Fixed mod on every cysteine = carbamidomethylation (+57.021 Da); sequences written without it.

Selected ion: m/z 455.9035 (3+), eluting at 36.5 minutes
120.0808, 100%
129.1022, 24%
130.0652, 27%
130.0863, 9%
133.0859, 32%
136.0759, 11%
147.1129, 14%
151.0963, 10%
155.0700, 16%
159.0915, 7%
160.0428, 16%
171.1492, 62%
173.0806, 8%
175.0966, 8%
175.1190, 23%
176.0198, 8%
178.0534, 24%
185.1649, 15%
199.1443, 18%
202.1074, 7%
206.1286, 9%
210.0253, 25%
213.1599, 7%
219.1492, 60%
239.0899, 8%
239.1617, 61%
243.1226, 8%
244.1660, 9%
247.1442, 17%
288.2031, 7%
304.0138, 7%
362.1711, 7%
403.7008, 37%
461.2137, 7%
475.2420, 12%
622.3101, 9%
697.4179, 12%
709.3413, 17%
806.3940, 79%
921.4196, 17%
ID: VVFVDPSFHYR - 99%
Modifications: none
Monoisotopic mass: 1364.6877 Da
Bond coverage: 7 of 10
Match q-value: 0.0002
Organism: Homo sapiens
Neutral mass: 1364.689 Da
Marked peaks:
120.0808, 100% "imm F"
129.1022, 24% "?"
130.0652, 27% "?"
130.0863, 9% "?"
133.0859, 32% "?"
136.0759, 11% "imm Y"
147.1129, 14% "?"
151.0963, 10% "?"
155.0700, 16% "?"
159.0915, 7% "?"
160.0428, 16% "?"
171.1492, 62% "a2"
173.0806, 8% "?"
175.0966, 8% "?"
175.1190, 23% "y1"
176.0198, 8% "?"
178.0534, 24% "?"
185.1649, 15% "?"
199.1443, 18% "b2"
202.1074, 7% "?"
206.1286, 9% "?"
210.0253, 25% "?"
213.1599, 7% "?"
219.1492, 60% "int VF-CO"
239.0899, 8% "?"
239.1617, 61% "?"
243.1226, 8% "?"
244.1660, 9% "?"
247.1442, 17% "int VF"
288.2031, 7% "?"
304.0138, 7% "?"
362.1711, 7% "int FVD"
403.7008, 37% "y6^2"
461.2137, 7% "y7^2"
475.2420, 12% "y3"
622.3101, 9% "y4"
697.4179, 12% "?"
709.3413, 17% "y5"
806.3940, 79% "y6"
921.4196, 17% "y7"

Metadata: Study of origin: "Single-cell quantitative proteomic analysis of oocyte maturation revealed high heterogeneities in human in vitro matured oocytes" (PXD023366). The sample was sourced from Homo sapiens. Single-cell label-free proteomics compared human oocytes at the germinal vesicle (immature) stage with metaphase II oocytes matured in vitro or in vivo, to describe protein changes during maturation and heterogeneity of in vitro matured oocytes. Several oocytes were often taken from the same donor. The sample: material: oocyte (single cell); time: metaphase II; treatment: in vitro maturation. The peptides come from proteins digested with trypsin. Measured on Q Exactive HF (HCD).